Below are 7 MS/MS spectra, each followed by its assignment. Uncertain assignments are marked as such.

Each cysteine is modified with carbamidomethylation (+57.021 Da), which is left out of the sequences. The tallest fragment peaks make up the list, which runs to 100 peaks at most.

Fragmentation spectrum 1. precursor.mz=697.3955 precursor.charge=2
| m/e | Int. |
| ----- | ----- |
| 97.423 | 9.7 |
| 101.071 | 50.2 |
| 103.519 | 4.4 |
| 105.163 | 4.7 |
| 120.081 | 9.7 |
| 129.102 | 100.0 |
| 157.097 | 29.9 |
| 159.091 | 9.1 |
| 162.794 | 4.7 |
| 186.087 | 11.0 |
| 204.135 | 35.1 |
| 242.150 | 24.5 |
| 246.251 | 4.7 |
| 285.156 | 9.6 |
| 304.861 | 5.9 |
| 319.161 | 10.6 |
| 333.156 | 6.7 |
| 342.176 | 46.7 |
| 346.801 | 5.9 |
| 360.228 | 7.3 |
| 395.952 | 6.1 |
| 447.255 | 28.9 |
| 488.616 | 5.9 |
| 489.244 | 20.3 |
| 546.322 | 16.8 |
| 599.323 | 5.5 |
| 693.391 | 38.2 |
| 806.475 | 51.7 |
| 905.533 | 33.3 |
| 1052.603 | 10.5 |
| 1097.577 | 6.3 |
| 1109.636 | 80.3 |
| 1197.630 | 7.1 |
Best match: [Carbamyl]-IQGFVIFVKDGK
Confidence in the match: fairly confident, 90%
Chemical formula: C66H104N16O17 | Intensity explained: 85% | Cleavages seen: 10 of 11
Matched peaks: 204.135 (y2) | 319.161 (y3) | 447.255 (y4) | 546.322 (y5) | 693.391 (y6) | 806.475 (y7) | 905.533 (y8) | 1052.603 (y9) | 1109.636 (y10) | 157.097 (b1) | 285.156 (b2) | 342.176 (b3) | 489.244 (b4) | 129.102 (a1) | 186.087 (internal-QG) | 333.156 (internal-QGF) | 360.228 (internal-FVI) | 101.071 (Imm-Q) | 120.081 (Imm-F)

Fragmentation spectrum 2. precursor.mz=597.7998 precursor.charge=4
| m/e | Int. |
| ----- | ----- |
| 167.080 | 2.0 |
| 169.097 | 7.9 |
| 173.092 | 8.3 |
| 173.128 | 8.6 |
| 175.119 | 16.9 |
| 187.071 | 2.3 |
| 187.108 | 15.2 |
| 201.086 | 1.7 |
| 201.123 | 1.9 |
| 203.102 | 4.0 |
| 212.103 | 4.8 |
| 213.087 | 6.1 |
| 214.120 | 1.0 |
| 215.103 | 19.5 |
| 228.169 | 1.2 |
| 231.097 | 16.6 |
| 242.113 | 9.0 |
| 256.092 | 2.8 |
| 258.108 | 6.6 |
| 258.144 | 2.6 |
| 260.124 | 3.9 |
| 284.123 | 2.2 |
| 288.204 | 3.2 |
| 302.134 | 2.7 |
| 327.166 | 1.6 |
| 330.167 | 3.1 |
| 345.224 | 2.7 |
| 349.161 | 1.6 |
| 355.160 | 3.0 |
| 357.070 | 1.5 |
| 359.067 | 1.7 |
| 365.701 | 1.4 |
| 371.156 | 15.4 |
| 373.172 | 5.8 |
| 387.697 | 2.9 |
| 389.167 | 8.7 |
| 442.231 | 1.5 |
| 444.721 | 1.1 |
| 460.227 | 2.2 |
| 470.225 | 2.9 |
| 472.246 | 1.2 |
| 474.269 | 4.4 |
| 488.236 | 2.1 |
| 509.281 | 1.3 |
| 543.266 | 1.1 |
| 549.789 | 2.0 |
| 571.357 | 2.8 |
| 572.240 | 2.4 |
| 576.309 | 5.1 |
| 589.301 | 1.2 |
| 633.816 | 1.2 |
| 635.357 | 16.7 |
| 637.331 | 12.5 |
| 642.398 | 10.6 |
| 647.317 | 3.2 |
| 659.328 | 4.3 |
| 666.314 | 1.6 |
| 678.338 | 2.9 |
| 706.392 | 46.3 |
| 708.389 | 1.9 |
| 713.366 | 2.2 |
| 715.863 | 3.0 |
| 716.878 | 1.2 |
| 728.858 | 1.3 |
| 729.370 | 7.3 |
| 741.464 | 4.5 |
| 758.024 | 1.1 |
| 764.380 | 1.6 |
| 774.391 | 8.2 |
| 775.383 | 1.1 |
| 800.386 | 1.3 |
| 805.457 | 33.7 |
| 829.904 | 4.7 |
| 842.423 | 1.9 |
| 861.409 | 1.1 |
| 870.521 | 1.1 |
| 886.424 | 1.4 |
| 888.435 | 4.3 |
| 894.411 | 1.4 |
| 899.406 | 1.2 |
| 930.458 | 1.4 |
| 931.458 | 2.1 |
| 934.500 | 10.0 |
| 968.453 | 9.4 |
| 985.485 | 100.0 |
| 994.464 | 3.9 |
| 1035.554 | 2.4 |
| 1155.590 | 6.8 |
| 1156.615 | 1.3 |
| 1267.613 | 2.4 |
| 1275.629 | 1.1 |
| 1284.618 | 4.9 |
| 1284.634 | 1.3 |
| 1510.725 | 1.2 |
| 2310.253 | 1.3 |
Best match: VDSAVKEMATAEGLPNHYEAVR picked at isotope +1
Confidence in the match: confident, 99%
Chemical formula: C102H163N29O35S | Intensity explained: 49% | Cleavages seen: 17 of 21
Matched peaks: 175.119 (y1) | 345.224 (y3) | 474.269 (y4) | 637.331 (y5) | 774.391 (y6) | 387.697 (y6 2+) | 888.435 (y7) | 444.721 (y7 2+) | 985.485 (y8) | 549.789 (y9 2+) | 1155.590 (y10) | 1284.634 (y11) | 678.338 (y12 2+) | 728.858 (y13 2+) | 764.380 (y14 2+) | 829.904 (y15 2+) | 215.103 (b2) | 302.134 (b3) | 373.172 (b4) | 729.370 (b7) | 931.458 (b9) | 968.453 (y8-NH3) | 1267.613 (y11-NH3) | 633.816 (y11-H2O 2+) | 1510.725 (y14-NH3) | 284.123 (b3-H2O) | 355.160 (b4-H2O) | 543.266 (b11-H2O 2+) | 187.108 (a2) | 173.092 (internal-AT) | 187.071 (internal-EG) | 201.086 (internal-AE) | 212.103 (internal-PN) | 228.169 (internal-VK) | 258.108 (internal-AEG) | 258.144 (internal-KE) | 349.161 (internal-PNH)

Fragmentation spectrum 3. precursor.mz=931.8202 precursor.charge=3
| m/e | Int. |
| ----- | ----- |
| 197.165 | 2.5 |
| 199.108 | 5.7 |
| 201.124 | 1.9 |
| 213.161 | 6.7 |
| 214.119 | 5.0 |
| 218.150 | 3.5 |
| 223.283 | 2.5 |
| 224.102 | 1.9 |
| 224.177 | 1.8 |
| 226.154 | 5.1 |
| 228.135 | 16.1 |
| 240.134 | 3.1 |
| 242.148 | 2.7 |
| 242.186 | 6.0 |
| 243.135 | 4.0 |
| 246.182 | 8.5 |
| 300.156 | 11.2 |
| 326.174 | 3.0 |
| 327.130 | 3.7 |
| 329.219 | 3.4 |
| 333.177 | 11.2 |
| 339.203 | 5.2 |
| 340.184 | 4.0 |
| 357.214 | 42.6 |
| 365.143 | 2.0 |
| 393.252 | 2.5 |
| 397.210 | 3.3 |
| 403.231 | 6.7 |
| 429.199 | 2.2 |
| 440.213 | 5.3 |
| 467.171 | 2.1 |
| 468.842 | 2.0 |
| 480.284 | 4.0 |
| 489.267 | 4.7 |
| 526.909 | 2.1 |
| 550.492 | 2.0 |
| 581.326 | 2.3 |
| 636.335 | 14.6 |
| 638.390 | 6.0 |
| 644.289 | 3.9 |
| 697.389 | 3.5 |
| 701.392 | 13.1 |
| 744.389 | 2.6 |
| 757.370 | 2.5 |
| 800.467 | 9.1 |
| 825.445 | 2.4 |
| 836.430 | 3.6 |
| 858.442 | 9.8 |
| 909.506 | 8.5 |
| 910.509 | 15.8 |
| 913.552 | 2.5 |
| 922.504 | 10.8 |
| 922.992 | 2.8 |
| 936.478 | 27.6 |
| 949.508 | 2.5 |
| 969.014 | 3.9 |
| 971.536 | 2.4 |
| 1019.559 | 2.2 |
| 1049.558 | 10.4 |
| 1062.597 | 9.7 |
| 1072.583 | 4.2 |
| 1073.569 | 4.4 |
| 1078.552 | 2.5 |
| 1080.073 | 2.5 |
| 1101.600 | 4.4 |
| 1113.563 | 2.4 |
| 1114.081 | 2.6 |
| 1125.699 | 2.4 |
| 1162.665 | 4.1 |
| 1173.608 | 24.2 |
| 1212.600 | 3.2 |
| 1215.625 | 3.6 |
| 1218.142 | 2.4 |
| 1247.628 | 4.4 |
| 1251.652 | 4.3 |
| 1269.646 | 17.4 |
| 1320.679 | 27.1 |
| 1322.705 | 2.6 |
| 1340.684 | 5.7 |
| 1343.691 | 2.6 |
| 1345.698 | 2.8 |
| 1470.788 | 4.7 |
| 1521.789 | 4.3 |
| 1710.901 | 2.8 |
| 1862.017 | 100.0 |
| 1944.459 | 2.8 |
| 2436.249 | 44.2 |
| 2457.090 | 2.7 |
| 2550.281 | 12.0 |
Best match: KLDPLAGYLEN[Deamidated]EKFTYSQLTSFVK picked at isotope +1
Confidence in the match: leaning, 80%
Next best: something else (doubtful, 20%)
Matched peaks: 246.182 (y2) | 393.252 (y3) | 480.284 (y4) | 581.326 (y5) | 909.506 (y8) | 1072.583 (y9) | 1173.608 (y10) | 1320.679 (y11) | 1113.563 (y19 2+) | 2436.249 (y21) | 242.186 (b2) | 357.214 (b3) | 638.390 (b6) | 1215.625 (b11) | 403.231 (y7-NH3 2+) | 224.177 (b2-H2O) | 339.203 (b3-H2O) | 340.184 (b3-NH3) | 329.219 (a3) | 326.174 (internal-LDP) | 397.210 (internal-DPLA) | 910.509 (y8 isotope)

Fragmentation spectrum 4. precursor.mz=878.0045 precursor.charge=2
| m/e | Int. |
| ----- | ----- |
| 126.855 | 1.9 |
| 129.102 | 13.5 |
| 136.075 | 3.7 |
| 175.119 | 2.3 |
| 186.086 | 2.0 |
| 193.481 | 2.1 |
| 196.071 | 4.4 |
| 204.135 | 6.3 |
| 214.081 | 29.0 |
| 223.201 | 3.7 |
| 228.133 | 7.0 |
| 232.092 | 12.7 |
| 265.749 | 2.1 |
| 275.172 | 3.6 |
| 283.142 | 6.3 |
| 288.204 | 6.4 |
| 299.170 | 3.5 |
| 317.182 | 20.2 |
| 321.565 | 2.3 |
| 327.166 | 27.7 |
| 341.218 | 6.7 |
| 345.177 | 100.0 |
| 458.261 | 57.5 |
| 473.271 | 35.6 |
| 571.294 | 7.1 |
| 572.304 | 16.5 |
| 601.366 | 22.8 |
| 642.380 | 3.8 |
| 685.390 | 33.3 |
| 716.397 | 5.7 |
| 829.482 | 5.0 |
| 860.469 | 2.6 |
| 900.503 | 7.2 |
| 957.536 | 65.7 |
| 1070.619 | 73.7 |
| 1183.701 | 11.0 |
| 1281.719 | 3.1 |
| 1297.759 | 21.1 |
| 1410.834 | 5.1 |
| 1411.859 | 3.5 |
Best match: [Carbamyl]-STLLNIIGALDKPTAGK
Confidence in the match: fairly confident, 90%
Chemical formula: C77H135N21O25 | Intensity explained: 89% | Cleavages seen: 12 of 16
Matched peaks: 204.135 (y2) | 275.172 (y3) | 473.271 (y5) | 601.366 (y6) | 716.397 (y7) | 829.482 (y8) | 957.536 (y10) | 1070.619 (y11) | 1183.701 (y12) | 1297.759 (y13) | 1410.834 (y14) | 232.092 (b2) | 345.177 (b3) | 458.261 (b4) | 572.304 (b5) | 685.390 (b6) | 129.102 (y1-H2O) | 214.081 (b2-H2O) | 327.166 (b3-H2O) | 317.182 (a3) | 228.133 (internal-LN) | 341.218 (internal-LLN)

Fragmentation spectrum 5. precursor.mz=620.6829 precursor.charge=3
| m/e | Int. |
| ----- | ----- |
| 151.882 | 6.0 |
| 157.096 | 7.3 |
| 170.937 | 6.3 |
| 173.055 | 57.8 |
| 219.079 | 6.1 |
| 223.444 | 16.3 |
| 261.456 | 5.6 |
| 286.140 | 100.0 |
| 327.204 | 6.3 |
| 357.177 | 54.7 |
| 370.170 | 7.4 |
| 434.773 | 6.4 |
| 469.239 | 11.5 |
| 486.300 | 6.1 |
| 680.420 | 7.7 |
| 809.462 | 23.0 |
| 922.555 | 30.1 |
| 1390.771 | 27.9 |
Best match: [Carbamyl]-EIAIPSANVIEAHIIAR
Confidence in the match: tentative, 40%
Next best: something else (tentative, 60%)
Matched peaks: 680.420 (y6) | 809.462 (y7) | 922.555 (y8) | 1390.771 (y13) | 173.055 (b1) | 286.140 (b2) | 357.177 (b3) | 327.204 (internal-NVI) | 370.170 (internal-PSAN) | 469.239 (internal-PSANV)

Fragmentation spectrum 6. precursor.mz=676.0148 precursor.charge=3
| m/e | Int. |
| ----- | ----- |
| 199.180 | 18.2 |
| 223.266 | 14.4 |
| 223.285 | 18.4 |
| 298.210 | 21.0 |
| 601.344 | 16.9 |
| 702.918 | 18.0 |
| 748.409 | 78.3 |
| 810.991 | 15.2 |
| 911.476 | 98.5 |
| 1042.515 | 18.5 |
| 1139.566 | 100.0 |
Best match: ILAMLSQEPMYFNQLAR picked at isotope +1
Confidence in the match: fairly confident, 90%
Chemical formula: C91H145N23O25S2 | Intensity explained: 84% | Cleavages seen: 6 of 16
Matched peaks: 601.344 (y5) | 748.409 (y6) | 911.476 (y7) | 1042.515 (y8) | 1139.566 (y9) | 298.210 (b3) | 199.180 (a2)

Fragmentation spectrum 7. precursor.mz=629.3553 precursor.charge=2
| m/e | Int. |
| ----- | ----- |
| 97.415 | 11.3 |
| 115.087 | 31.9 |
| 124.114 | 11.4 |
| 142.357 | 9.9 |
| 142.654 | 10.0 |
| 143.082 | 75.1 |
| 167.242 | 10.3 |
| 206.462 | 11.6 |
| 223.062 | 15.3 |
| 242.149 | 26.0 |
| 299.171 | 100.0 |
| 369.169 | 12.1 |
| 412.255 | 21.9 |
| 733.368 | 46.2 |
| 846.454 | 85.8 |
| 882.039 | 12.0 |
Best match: [Carbamyl]-VVGILTEDGLAK
Confidence in the match: tentative, 40%
Next best: something else (tentative, 60%)
Matched peaks: 733.368 (y7) | 846.454 (y8) | 143.082 (b1) | 242.149 (b2) | 299.171 (b3) | 412.255 (b4) | 115.087 (a1)

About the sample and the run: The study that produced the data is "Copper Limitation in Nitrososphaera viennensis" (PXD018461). organism=Nitrososphaera viennensis EN76. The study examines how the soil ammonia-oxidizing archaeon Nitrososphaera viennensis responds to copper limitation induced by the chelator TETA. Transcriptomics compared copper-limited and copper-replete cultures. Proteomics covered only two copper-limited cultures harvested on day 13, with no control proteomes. Enzyme used for proteolysis: trypsin. Mass spectrometer used: Q Exactive Plus. Charge deconvolution was applied to those fragments whose charge was readable.